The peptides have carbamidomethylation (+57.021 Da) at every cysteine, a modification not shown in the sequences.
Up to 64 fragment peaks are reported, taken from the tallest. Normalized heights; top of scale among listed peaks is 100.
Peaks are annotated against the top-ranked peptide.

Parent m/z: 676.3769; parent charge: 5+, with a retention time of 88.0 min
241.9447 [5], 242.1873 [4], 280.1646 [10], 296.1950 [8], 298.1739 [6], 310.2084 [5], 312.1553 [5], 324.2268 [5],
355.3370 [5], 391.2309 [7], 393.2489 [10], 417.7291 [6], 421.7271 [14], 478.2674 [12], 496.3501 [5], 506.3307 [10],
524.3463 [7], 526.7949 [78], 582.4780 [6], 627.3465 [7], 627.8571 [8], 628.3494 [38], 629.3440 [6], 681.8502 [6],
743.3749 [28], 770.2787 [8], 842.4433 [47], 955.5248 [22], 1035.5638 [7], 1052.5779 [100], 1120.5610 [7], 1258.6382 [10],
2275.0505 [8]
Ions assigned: 628.3494 (y5); 743.3749 (y6); 842.4433 (y7); 421.7271 (y7^2+); 955.5248 (y8); 478.2674 (y8^2+); 1052.5779 (y9); 526.7949 (y9^2+); 524.3463 (b5); 296.1950 (b3-18); 393.2489 (b4-18); 506.3307 (b5-18); 496.3501 (a5); 280.1646 (internal-SLP-18); 298.1739 (internal-SLP); 310.2084 (internal-PLV); 324.2268 (internal-LPL)
Putative IDs:
#1 ISLPLPTFSSLNLRETNLESLPLVDTHSKR (prob. 60%)
Observed mass: 3376.848 Da

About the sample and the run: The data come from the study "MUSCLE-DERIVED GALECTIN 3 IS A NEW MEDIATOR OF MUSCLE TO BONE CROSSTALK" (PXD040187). Taxon: Mus musculus. Digestion was done with trypsin. Acquired on Q Exactive.